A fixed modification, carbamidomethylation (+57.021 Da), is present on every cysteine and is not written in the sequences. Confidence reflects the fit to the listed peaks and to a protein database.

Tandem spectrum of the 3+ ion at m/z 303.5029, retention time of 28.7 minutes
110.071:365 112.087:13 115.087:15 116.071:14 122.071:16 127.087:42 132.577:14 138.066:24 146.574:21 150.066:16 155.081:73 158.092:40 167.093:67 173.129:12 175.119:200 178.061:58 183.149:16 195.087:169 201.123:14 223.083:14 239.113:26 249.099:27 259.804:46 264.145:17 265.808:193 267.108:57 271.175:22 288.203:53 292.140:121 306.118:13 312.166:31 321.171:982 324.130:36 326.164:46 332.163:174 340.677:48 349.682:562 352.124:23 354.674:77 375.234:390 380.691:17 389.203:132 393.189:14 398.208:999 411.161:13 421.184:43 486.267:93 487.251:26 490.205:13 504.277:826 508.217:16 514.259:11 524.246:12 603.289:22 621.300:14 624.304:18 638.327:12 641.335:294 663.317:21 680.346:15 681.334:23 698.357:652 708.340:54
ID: LPGHESLR
Confidence: confident
Modified residues: none; Theoretical neutral mass: 907.4876 Da; Share of listed intensity explained: 90%; From protein: Signal recognition particle receptor subunit beta (SRPRB, Q9Y5M8); Position in protein: 118-125; Organism: Homo sapiens; Order not shown by the fragments: none
Explained peaks:
110.071 → Imm-H
112.087 → Imm-R-NH3
127.087 → int PG-CO
155.081 → int PG
158.092 → y1-NH3
167.093 → int GH-CO
173.129 → int SL-CO
175.119 → y1
183.149 → a2
195.087 → int GH
201.123 → int SL
239.113 → int HE-CO
249.099 → int HE-H2O
265.808 → y7 3+
267.108 → int HE
271.175 → y2-NH3
288.203 → y2
292.140 → int PGH
306.118 → int GHE-H2O
312.166 → y5-H2O 2+
321.171 → y5 2+
324.130 → int GHE
340.677 → y6-H2O 2+
349.682 → y6 2+
375.234 → y3
389.203 → y7-H2O 2+
398.208 → y7 2+
411.161 → int GHES
421.184 → int PGHE
486.267 → y4-H2O
487.251 → y4-NH3
504.277 → y4
508.217 → int PGHES
603.289 → b6-H2O
621.300 → b6
624.304 → y5-NH3
641.335 → y5
680.346 → y6-H2O
681.334 → y6-NH3
698.357 → y6

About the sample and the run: Taxonomy: Homo sapiens. The method of fragmentation was HCD.